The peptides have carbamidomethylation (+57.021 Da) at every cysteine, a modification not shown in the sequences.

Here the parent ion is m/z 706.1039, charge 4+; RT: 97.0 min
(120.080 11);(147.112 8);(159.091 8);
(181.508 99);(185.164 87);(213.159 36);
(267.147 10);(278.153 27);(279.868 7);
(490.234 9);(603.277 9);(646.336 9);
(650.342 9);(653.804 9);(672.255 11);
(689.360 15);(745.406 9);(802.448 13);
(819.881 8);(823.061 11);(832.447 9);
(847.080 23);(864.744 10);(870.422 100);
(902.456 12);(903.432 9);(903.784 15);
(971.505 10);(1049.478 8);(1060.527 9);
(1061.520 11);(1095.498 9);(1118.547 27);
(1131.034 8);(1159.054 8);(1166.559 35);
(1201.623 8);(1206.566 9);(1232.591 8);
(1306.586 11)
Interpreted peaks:
immonium F: 120.080
y1: 147.112
immonium W: 159.091
a2: 185.164
b2: 213.159
y2: 278.153
y4: 490.234
y9^2: 603.277
y5: 646.336
y10^2: 653.804
y6: 745.406
y13^2: 819.881
y20^3: 823.061
y22^3: 870.422
y23^3: 903.432
y10: 1306.586
Top candidate: LVAATLRPETMFGQTNCWVRPDMK, probability 0.90
Modifications: only the fixed ones
Backbone bonds with an ion: 11 of 23
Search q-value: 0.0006
Source protein: Leucine--tRNA ligase, cytoplasmic (LARS1, Q9P2J5)
Residues: 289-312
Termini: one end was not made by the enzyme

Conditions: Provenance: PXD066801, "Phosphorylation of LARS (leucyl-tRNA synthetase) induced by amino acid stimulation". Sample source (organism): Homo sapiens. Conditions of this sample: strain: HEK293T; material: cells; genotype: overexpression of FLAG-tagged LARS; extract: anti-FLAG affinity purification, in-gel digest of LARS band. The sample was digested using trypsin. These spectra were measured on Orbitrap Eclipse.